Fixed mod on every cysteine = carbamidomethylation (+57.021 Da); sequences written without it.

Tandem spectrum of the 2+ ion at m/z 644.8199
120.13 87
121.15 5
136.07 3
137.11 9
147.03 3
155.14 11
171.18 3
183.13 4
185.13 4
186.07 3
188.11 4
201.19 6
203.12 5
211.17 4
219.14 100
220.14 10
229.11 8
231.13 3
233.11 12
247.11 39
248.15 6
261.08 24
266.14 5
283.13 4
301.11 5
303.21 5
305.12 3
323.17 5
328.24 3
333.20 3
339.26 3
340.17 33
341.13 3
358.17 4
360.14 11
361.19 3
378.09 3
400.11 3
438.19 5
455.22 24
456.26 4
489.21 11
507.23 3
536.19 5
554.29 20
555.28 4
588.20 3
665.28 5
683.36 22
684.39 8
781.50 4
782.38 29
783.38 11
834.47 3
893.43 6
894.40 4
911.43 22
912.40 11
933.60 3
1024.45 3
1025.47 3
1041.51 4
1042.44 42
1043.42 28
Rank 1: FVMEVEVDGQK[Label:13C(6)15N(2)], very strong
Modified residues: a heavy SILAC label on K11
Precursor mass error: -0.6 ppm
Backbone bonds with an ion: 9 of 10
Precursor neutral mass: 1287.625 Da
Residues whose order the peaks leave open: F1-V2
Fragment ions:
137.11,y1-18
155.14,y1
219.14,a2
229.11,b2-18
247.11,b2
266.14,y2-17
283.13,y2
323.17,y3-17
340.17,y3
360.14,b3-18
361.19,b3-18 isotope
378.09,b3
438.19,y4-17
455.22,y4
489.21,b4-18
507.23,b4
536.19,y5-18
554.29,y5
555.28,y5 isotope
588.20,b5-18
665.28,y6-18
683.36,y6
684.39,y6 isotope
782.38,y7
783.38,y7 isotope
834.47,b7
893.43,y8-18
911.43,y8
912.40,y8 isotope
1024.45,y9-18
1025.47,y9-17
1042.44,y9
1043.42,y9 isotope

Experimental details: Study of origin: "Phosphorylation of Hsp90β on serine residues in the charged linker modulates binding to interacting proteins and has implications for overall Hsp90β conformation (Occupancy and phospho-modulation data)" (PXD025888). The specimen is from Homo sapiens. The instrument was Orbitrap Fusion. Fragment m/z values are accurate only to about 0.5.